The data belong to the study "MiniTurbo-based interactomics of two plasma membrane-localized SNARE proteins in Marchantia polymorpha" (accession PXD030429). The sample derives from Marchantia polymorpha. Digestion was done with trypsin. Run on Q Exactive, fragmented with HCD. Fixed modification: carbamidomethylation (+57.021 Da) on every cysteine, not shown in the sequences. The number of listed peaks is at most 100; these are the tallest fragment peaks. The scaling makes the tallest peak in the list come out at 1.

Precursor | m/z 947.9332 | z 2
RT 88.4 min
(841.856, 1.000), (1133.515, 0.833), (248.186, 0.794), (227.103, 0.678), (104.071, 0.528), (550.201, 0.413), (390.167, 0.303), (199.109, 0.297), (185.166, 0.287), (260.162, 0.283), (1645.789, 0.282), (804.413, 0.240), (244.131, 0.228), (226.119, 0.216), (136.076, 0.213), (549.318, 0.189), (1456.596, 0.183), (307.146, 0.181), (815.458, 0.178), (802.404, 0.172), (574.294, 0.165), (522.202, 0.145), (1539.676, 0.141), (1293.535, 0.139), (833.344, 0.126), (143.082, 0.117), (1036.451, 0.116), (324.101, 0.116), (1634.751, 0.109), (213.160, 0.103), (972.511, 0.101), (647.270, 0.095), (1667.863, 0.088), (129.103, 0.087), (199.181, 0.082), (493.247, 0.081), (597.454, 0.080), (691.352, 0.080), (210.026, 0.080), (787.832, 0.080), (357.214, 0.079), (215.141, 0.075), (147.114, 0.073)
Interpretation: LVPEYCPGLDEESVCK (very strong)
PTMs: only the fixed ones
Molecular formula: C81H127N19O29S2
Theoretical neutral mass: 1893.8489 Da
Share of listed intensity explained: 43%
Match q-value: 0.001
Residues the ladder does not order: L1-V2, P3-E4, G8-E12, S13-V14
Assignments:
841.86	y14²⁺
1133.52	y10
550.20	internal-PEYC
390.17	internal-PEY
185.17	a2
136.08	immonium Y
1456.60	y12
307.15	y2
1293.54	y11
833.34	y14-NH3²⁺
1036.45	y9
213.16	b2
647.27	y11²⁺
129.10	y1-H2O
493.25	y4
147.11	y1